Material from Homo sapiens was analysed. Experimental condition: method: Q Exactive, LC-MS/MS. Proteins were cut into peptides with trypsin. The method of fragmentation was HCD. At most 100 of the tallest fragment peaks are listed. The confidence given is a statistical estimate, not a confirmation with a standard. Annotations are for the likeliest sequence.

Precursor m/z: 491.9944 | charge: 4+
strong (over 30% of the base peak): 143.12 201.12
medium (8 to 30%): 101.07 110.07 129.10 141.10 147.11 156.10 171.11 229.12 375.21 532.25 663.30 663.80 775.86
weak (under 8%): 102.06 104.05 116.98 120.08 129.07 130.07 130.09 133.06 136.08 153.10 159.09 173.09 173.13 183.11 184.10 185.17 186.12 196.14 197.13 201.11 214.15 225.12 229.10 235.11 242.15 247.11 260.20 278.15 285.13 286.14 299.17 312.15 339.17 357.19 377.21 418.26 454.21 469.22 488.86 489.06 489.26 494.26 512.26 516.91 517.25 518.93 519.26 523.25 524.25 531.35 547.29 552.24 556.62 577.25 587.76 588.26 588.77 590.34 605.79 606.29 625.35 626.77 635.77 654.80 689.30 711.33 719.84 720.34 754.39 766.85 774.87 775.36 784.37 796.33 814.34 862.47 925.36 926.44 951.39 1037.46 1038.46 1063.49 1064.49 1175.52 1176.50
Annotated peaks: y1 (147.11), y2 (278.15), y3 (375.21), y4 (512.26), y5 (625.35), y6 (754.39), y8 (926.44), y9 (1063.49), y9^2 (532.25), y10^2 (605.79), y11^2 (663.30), y12^2 (719.84), b2 (229.12), b3 (286.14), b11^2 (606.29), y1-18 (129.10), y1-17 (130.09), y3-18 (357.19), y4-18 (494.26), y9-18^2 (523.25), y11-17^2 (654.80), y12-17^2 (711.33), y13-18^2 (774.87), y13-17^2 (775.36), a2 (201.12), int(IG-28) (143.12), int(IG) (171.11), int(PM-28) (201.11), int(LQ-28) (214.15), int(PM) (229.10), int(LQ) (242.15), int(FH) (285.13), int(GLQ) (299.17), immonium Q (101.07), immonium E (102.06), immonium M (104.05), immonium H (110.07), immonium F (120.08), y11^2 13C (663.80), y12^2 13C (720.34), y13-17^2 13C (775.86)
Sequence: DIGLQIN[Deamidated]FHGDELHPMK (prob. 99%)
Modified residues: deamidation on N7 | Formula: C87H133N23O27S | Theoretical neutral mass: 1963.9462 Da | Intensity explained: 72% | Cleavages seen: 13 of 16 | Organism: Homo sapiens | Precursor neutral mass: 1963.948 Da